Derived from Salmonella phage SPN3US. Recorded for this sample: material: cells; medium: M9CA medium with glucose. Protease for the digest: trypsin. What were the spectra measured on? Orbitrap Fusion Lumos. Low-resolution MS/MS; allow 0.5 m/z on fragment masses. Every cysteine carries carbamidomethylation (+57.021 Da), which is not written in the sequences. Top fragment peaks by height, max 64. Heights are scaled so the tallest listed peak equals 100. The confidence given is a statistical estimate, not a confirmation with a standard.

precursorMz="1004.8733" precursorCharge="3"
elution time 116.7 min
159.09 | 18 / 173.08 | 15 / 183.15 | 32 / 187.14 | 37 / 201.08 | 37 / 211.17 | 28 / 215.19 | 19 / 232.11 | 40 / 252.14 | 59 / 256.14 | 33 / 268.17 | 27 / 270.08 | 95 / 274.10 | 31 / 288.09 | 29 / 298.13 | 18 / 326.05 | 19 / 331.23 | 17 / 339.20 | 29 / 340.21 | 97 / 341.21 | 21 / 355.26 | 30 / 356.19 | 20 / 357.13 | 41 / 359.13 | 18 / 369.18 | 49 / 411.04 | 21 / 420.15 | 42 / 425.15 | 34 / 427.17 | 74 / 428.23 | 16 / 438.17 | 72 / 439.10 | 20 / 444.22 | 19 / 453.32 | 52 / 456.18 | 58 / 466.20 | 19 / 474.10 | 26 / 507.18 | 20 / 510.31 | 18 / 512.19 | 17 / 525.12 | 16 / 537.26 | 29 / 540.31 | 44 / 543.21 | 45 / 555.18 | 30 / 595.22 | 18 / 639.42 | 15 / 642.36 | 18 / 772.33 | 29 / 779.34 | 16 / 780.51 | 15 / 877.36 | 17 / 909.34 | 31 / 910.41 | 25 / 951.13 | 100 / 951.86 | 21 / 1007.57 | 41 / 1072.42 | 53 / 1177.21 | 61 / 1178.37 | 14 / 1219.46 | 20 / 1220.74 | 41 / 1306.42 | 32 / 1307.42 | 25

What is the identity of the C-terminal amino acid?
Arginine [R].

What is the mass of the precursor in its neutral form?
3011.598 Da = 3 × (m/z − 1.00728).

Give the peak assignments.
[(232.11, "y2 +GR"), (331.23, "y3 +V"), (444.22, "y4 +L"), (543.21, "y5 +V"), (772.33, "y7 +ND"), (909.34, "y8 +H"), (1072.42, "y9 +Y"), (1219.46, "y10 +F"), (1306.42, "y11 +S"), (951.13, "y17++"), (1007.57, "y18++ +L"), (1177.21, "y21++ +PLE"), (1220.74, "y22++ +S"), (201.08, "b2 +VT"), (288.09, "b3 +S"), (474.10, "b5 +VS"), (555.18, "b6-H2O"), (642.36, "b7-H2O"), (173.08, "a2"), (359.13, "a4"), (1307.42, "y11 isotope")]

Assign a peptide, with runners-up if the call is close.
#1 VTSVSVSPLELPDLVAVSFYHNDVLVGR	0.99

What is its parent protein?
Uncharacterized protein (SPN3US_0180, G5DES3), residues 93 to 120.

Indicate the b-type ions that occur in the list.
b2, b3 and b5.